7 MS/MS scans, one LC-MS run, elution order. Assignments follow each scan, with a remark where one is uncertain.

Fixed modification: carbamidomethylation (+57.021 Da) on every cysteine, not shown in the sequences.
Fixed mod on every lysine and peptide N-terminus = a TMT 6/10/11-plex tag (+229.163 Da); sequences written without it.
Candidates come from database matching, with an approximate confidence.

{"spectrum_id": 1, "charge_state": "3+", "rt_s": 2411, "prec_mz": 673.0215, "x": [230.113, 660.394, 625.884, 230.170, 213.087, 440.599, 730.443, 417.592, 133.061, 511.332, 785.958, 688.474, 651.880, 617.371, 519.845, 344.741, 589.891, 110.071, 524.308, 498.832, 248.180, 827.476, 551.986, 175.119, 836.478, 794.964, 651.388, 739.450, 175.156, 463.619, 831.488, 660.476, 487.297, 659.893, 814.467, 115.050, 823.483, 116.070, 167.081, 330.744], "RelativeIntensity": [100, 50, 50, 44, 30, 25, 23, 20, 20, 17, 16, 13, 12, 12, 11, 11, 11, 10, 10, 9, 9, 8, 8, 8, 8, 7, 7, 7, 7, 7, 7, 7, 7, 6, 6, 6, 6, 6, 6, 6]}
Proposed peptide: TKPPRPDS[Phospho]PATTPN
Assignment confidence: 85%
Formula: C79[13C]8H144N21[15N]2O29P; Backbone bonds with an ion: 5 of 13; Organism: Homo sapiens; Termini: one end was not made by the enzyme
Peak labels:
115.050 y1-H2O
133.061 y1
213.087 y2-NH3
230.113 y2
230.170 tag ion
344.741 b2++
511.332 b5-NH3++
519.845 b5++
617.371 b7-NH3++
625.884 b7++
660.394 b8-H3PO4++
660.476 a2
688.474 b2
794.964 b11-H3PO4++

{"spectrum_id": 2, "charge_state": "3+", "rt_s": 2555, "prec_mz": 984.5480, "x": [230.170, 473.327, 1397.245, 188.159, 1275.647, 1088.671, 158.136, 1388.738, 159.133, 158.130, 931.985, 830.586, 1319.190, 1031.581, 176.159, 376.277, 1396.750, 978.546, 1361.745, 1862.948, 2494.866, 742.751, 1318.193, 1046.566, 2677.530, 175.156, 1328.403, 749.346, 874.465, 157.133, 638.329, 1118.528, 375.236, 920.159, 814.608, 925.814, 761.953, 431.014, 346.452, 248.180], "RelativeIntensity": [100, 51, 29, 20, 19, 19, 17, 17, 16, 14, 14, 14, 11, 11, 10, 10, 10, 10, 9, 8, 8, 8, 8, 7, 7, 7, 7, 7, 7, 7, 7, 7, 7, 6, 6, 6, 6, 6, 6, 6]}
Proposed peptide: GEKEEEDKDDEEKPK at M+1
Assignment confidence: 99%
Formula: C113[13C]20H217N24[15N]5O44; Backbone bonds with an ion: 7 of 14
Peak labels:
230.170 tag ion
376.277 y1
473.327 y2
638.329 b7++
830.586 y3
874.465 b9++
931.985 b10++
978.546 precursor-NH3+++
1031.581 b5
1088.671 y5
1275.647 b7
1862.948 b10

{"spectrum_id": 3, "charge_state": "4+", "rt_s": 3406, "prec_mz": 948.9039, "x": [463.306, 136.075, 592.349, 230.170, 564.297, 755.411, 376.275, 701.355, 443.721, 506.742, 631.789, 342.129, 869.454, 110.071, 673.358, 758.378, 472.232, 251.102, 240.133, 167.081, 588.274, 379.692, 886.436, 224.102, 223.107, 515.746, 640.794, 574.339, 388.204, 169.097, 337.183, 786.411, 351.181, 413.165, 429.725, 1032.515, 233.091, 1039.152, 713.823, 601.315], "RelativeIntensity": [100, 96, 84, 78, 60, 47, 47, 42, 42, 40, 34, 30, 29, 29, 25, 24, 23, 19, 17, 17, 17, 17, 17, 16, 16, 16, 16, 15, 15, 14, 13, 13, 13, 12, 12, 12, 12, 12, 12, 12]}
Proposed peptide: GYNHGQGS[Phospho]YSYSNSYNSPGGGGGSDYNYESK at M+1
Assignment confidence: 40%
Close rivals: GYNHGQGSYSYSNSYNS[Phospho]PGGGGGSDYNYESK at M+1 - 20%; GYNHGQGSYSYSNS[Phospho]YNSPGGGGGSDYNYESK at M+1 - 5%; GYNHGQGSYSYS[Phospho]NSYNSPGGGGGSDYNYESK at M+1 - 5%
Peak labels for the leading candidate:
110.071 imm. H
136.075 imm. Y
223.107 internal YS-CO
230.170 tag ion
233.091 internal YS-H2O
251.102 internal YS
351.181 b4++
376.275 y1
379.692 b5++
443.721 b6++
463.306 y2
472.232 b7++
506.742 b8-H3PO4++
564.297 b3
574.339 y3-H2O
588.274 b9-H3PO4++
592.349 y3
631.789 b10-H3PO4++
673.358 a4
701.355 b4
755.411 y4
758.378 b5
869.454 y5
886.436 b6
1032.515 y6

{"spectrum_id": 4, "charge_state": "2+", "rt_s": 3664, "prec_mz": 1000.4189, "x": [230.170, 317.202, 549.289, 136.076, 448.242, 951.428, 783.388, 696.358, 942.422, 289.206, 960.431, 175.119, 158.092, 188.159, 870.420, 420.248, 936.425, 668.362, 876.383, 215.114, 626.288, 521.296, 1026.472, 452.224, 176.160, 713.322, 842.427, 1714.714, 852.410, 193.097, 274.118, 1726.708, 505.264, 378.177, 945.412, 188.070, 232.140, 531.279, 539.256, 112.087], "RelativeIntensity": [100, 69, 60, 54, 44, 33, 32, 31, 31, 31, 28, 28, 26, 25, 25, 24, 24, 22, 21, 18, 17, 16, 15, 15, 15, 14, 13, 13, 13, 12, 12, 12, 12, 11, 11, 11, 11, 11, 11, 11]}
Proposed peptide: SMTFSSSS[Phospho]YSSSGYGR
Assignment confidence: 95%
Formula: C78[13C]4H124N20[15N]O33PS; Backbone bonds with an ion: 13 of 15; Organism: Homo sapiens; Termini: one end was not made by the enzyme
Peak labels:
112.087 imm. R-NH3
136.076 imm. Y
158.092 y1-NH3
175.119 y1
215.114 y2-NH3
230.170 tag ion
232.140 y2
289.206 a1
317.202 b1
378.177 y3-NH3
420.248 a2
448.242 b2
452.224 y4
521.296 a3
531.279 b3-H2O
539.256 y5
549.289 b3
626.288 y6
668.362 a4
696.358 b4
713.322 y7
783.388 b5
842.427 a6
852.410 b6-H2O
870.420 b6
876.383 y8
945.412 y9-H3PO4
951.428 precursor-H3PO4++
1026.472 b8-H3PO4

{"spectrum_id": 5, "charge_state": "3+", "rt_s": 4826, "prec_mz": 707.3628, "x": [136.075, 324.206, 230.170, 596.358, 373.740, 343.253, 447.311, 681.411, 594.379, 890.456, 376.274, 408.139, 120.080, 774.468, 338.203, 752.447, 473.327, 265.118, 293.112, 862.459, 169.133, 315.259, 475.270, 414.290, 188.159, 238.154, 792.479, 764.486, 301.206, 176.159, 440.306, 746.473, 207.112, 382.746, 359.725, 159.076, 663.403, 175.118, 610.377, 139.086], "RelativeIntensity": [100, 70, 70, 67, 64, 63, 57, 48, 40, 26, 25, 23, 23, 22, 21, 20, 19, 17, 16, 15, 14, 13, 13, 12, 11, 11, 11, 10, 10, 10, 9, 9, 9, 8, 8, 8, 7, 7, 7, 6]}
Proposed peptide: LPSS[Phospho]PVYEDAASFKA
Assignment confidence: 75%
Close rivals: LPS[Phospho]SPVYEDAASFKA - 20%
Organism: Homo sapiens
Peak labels for the leading candidate:
120.080 imm. F
136.075 imm. Y
159.076 internal AS
230.170 tag ion
265.118 internal YE-CO
293.112 internal YE
315.259 a1
343.253 b1
408.139 internal YED
440.306 b2
447.311 y2
594.379 y3
596.358 b4-H3PO4
663.403 y4-H2O
681.411 y4
752.447 y5
792.479 b6-H3PO4
862.459 a6
890.456 b6

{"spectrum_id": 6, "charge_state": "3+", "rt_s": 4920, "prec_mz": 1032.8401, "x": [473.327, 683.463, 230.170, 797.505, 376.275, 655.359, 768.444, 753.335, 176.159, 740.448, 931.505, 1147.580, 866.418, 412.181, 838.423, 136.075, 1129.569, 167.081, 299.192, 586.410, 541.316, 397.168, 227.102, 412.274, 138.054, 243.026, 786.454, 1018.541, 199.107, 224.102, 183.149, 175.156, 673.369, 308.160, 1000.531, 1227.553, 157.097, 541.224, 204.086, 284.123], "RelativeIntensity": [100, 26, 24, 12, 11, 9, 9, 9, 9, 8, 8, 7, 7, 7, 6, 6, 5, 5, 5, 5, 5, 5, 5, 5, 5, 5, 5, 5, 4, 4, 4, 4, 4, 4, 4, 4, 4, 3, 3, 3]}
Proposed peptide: S[Phospho]LENIYSEPEGQECGPSINPLPK
Assignment confidence: 99%
Formula: C126[13C]8H213N30[15N]2O47PS; Backbone bonds with an ion: 8 of 22; Organism: Homo sapiens
Peak labels:
136.075 imm. Y
199.107 internal EP-CO
227.102 internal EP
230.170 tag ion
284.123 internal PEG
376.275 y1
397.168 b1
412.181 internal PEGQ
412.274 b2-H3PO4
473.327 y2
541.224 internal PEGQE
541.316 b3-H3PO4
586.410 y3
655.359 b4-H3PO4
683.463 y4
753.335 b4
768.444 b5-H3PO4
797.505 y5
838.423 a5
866.418 b5
931.505 b6-H3PO4
1018.541 b7-H3PO4
1147.580 b8-H3PO4
1227.553 b8-H2O

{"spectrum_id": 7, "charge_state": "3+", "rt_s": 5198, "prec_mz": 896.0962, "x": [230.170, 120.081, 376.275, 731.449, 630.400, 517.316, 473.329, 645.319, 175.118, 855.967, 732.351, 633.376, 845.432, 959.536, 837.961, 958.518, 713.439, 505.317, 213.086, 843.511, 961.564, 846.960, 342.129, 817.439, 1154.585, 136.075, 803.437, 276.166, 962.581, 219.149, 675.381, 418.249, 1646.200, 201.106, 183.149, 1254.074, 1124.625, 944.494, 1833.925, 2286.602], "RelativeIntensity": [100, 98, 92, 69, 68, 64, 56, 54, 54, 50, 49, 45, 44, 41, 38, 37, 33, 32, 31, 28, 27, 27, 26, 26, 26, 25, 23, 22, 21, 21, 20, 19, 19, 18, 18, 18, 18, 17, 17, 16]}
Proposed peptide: STVLTPMFVET[Phospho]QAS[Phospho]QGTLQTR at M+2
Assignment confidence: 85%
Formula: C106[13C]4H185N28[15N]O42P2S; Backbone bonds with an ion: 9 of 20; Organism: Homo sapiens
Peak labels:
120.081 imm. F
175.118 y1
230.170 tag ion
276.166 y2
418.249 b2
517.316 b3
630.400 b4
675.381 y6
713.439 b5-H2O
731.449 b5
803.437 y7
959.536 b7

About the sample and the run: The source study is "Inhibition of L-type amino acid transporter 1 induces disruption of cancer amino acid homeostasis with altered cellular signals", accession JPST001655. The sample originates from Homo sapiens. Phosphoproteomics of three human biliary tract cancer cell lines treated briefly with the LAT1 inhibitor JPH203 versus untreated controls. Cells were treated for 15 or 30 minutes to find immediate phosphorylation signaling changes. Experimental condition: material: biliary tract cancer cells; strain: KKU-213; time: 30 min; extract: Fe(III)-IMAC phosphopeptide enrichment. The digesting enzyme was trypsin. Source instrument: Q Exactive.